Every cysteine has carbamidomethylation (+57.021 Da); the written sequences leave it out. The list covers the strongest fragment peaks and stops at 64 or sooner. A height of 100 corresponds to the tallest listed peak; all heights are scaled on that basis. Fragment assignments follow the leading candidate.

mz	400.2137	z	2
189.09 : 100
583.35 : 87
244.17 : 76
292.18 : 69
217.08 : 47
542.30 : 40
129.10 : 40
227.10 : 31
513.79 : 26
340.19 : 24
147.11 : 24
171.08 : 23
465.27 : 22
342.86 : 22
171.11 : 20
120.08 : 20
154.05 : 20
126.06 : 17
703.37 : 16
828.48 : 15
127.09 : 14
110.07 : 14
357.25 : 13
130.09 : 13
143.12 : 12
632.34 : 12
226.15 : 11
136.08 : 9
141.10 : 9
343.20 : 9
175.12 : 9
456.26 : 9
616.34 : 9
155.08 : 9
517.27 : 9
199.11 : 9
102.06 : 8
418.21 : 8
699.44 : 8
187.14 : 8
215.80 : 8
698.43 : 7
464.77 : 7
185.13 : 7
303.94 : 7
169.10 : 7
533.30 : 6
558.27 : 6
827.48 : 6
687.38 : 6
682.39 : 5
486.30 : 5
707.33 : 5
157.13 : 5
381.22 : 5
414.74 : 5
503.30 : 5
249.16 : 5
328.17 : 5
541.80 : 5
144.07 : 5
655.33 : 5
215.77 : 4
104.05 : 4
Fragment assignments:
mz,ion
147.11,y1 +K
244.17,y2 +P
583.35,y5 +LPE
292.18,y5^2
217.08,b2 +SE
129.10,y1-18
130.09,y1-17
226.15,y2-18
189.09,a2
340.19,int ELP
102.06,E immonium
Candidates:
  SELPEPK (65%)
  something unlisted (35%)
Observed mass: 798.413 Da

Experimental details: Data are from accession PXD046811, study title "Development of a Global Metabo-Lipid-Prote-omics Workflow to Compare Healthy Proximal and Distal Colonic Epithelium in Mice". The material is from Mus musculus. MTBE/MeOH/NH4Cl extraction; protein pellet lysed in urea, reduced, alkylated, trypsin digested, C18 desalted; nanoLC Q Exactive HF-X, DDA, positive mode. Experimental condition: genotype: wild type; health: healthy. Proteins were digested with trypsin. Which instrument and fragmentation? Q Exactive HF-X and HCD.